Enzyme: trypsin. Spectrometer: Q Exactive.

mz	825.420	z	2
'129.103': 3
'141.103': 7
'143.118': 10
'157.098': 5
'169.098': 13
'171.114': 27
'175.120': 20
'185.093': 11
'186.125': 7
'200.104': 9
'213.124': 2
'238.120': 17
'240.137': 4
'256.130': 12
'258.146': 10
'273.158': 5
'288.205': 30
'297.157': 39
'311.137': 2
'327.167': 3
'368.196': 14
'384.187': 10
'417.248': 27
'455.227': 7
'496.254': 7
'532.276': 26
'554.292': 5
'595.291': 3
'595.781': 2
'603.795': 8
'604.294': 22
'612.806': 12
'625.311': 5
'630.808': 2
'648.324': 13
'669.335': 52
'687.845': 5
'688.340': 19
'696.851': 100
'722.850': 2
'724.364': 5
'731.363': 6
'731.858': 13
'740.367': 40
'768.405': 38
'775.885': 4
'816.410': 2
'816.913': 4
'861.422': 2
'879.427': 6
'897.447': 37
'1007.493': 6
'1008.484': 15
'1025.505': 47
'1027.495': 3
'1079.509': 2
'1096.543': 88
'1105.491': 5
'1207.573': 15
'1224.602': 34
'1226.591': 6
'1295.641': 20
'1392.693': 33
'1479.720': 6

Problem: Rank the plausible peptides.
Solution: VASPAQAQEVHDELR [0.99]

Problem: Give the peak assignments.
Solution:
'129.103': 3 [unassigned]
'141.103': 7 [internal PA-CO]
'143.118': 10 [a2]
'157.098': 5 [internal SP-CO]
'169.098': 13 [internal PA]
'171.114': 27 [b2]
'175.120': 20 [y1]
'185.093': 11 [internal SP]
'186.125': 7 [unassigned]
'200.104': 9 [internal AQ]
'213.124': 2 [unassigned]
'238.120': 17 [internal ASP-H2O]
'240.137': 4 [b3-H2O]
'256.130': 12 [internal ASP]
'258.146': 10 [b3]
'273.158': 5 [unassigned]
'288.205': 30 [y2]
'297.157': 39 [internal PAQ]
'311.137': 2 [unassigned]
'327.167': 3 [internal ASPA]
'368.196': 14 [internal PAQA]
'384.187': 10 [internal SPAQ]
'417.248': 27 [y3]
'455.227': 7 [unassigned]
'496.254': 7 [internal PAQAQ]
'532.276': 26 [y4]
'554.292': 5 [b6]
'595.291': 3 [unassigned]
'595.781': 2 [unassigned]
'603.795': 8 [y10-H2O++]
'604.294': 22 [y10-NH3++]
'612.806': 12 [y10++]
'625.311': 5 [unassigned]
'630.808': 2 [unassigned]
'648.324': 13 [y11++]
'669.335': 52 [y5]
'687.845': 5 [y12-H2O++]
'688.340': 19 [y12-NH3++]
'696.851': 100 [y12++]
'722.850': 2 [unassigned]
'724.364': 5 [unassigned]
'731.363': 6 [y13-H2O++]
'731.858': 13 [y13-NH3++]
'740.367': 40 [y13++]
'768.405': 38 [y6]
'775.885': 4 [y14++]
'816.410': 2 [precursor-H2O++]
'816.913': 4 [precursor-NH3++]
'861.422': 2 [unassigned]
'879.427': 6 [unassigned]
'897.447': 37 [y7]
'1007.493': 6 [y8-H2O]
'1008.484': 15 [y8-NH3]
'1025.505': 47 [y8]
'1027.495': 3 [unassigned]
'1079.509': 2 [y9-NH3]
'1096.543': 88 [y9]
'1105.491': 5 [unassigned]
'1207.573': 15 [y10-NH3]
'1224.602': 34 [y10]
'1226.591': 6 [unassigned]
'1295.641': 20 [y11]
'1392.693': 33 [y12]
'1479.720': 6 [y13]

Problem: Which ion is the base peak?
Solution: Ion y12++ is the peak at m/z 696.851: the last 12 residues (PAQAQEVHDELR), charge 2+.

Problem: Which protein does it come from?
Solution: Triosephosphate isomerase, cytosolic (CTIMC, P48491), residues 176 to 190.